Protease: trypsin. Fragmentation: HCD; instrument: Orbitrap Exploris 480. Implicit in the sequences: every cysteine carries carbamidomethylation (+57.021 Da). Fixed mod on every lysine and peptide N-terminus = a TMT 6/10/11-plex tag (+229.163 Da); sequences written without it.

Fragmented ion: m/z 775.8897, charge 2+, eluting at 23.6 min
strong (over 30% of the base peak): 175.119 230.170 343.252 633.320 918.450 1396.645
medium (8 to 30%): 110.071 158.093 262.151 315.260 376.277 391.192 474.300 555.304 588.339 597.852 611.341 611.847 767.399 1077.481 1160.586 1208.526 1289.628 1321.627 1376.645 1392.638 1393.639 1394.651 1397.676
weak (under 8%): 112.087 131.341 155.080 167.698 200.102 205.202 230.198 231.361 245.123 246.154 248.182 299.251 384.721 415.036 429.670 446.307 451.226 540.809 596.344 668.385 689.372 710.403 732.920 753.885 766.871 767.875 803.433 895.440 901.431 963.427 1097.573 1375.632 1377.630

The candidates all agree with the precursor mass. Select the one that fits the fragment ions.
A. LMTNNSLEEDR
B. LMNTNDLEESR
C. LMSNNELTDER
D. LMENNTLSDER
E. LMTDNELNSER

B, i.e. LMNTNDLEESR. Count of matched b and y ions: 8 for A, 16 for B, 8 for C, 6 for D and 8 for E.

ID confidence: 99%
Assignments: y1 175.119, y2 262.151, y3 391.192, y5 633.320, y8 963.427, y9 1077.481, y10 1208.526, b1 343.252, b2 474.300, b3 588.339, b4 689.372, b5 803.433, b6 918.450, b8 1160.586, b9 1289.628, b10 1376.645, y1-NH3 158.093, y2-NH3 245.123, b6-NH3 901.431, a1 315.260, a2 446.307, p-H2O^2 766.871, Imm-R-NH3 112.087, cleaved tag 230.170